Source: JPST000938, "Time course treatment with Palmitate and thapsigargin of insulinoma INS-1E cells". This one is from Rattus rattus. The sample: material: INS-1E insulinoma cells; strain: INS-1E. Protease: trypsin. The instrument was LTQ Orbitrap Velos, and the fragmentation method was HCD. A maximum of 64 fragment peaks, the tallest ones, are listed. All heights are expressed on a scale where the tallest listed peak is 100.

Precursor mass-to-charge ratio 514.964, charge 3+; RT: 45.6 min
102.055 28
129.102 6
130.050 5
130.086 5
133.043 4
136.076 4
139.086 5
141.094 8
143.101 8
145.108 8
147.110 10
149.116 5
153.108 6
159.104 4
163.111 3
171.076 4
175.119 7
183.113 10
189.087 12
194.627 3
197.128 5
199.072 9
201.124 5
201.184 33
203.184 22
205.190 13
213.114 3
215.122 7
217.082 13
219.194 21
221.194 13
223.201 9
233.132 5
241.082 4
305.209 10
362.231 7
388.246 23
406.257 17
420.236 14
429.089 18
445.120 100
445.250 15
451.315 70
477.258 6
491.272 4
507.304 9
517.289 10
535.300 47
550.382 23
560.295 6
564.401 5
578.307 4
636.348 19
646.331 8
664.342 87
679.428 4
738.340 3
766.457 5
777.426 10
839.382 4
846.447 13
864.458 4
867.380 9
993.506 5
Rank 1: (itraq8)-TEEISEVK(itraq8)
Est. probability: 99%
Alternatives: none close
Formula: C53[13C]14H115N15[15N]2O23
Monoisotopic mass: 1541.8762 Da
Share of listed intensity explained: 43%
Backbone bonds with an ion: 7 of 7
From protein: Amyloid-beta precursor protein (App, P08592)
Measured neutral mass: 1541.870 Da
Residues the ladder does not order: none
Peak labels:
ion	m/z
imm. E	102.06
tag ion	305.21
b1	406.26
y1	451.32
a2	507.30
b2-H2O	517.29
b2	535.30
y2	550.38
a3	636.35
b3-H2O	646.33
b3	664.34
y3	679.43
y4	766.46
b4	777.43
b5-H2O	846.45
b5	864.46
b6	993.51